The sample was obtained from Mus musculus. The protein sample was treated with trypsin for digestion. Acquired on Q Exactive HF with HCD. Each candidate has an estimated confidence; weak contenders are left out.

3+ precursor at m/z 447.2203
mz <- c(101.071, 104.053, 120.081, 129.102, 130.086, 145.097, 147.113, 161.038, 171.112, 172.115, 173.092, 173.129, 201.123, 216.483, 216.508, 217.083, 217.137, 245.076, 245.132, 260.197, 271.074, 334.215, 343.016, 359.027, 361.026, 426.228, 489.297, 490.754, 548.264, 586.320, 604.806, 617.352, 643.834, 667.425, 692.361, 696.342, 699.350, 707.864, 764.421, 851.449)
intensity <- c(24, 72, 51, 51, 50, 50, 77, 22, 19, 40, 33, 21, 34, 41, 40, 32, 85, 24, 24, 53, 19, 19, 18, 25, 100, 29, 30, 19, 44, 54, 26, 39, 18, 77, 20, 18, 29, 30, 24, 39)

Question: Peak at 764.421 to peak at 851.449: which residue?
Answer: The residue matching the gap of 87.028 is serine (S), residue mass 87.032.

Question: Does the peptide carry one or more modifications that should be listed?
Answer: The answer is no.

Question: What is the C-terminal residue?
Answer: Lysine, written K.

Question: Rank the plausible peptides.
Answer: MLDESFQWRK (99%)

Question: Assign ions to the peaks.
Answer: 217.137 -> a2 | 147.113 -> y1 | 104.053 -> immonium M | 120.081 -> immonium F | 129.102 -> y1-18 | 130.086 -> y1-17 | 548.264 -> y8^2 | 617.352 -> y4 | 851.449 -> y6 | 217.083 -> internal ES | 489.297 -> y3 | 426.228 -> y6^2 | 604.806 -> y9^2 | 764.421 -> y5 | 101.071 -> immonium Q | 245.132 -> b2 | 245.076 -> internal DE | 490.754 -> y7^2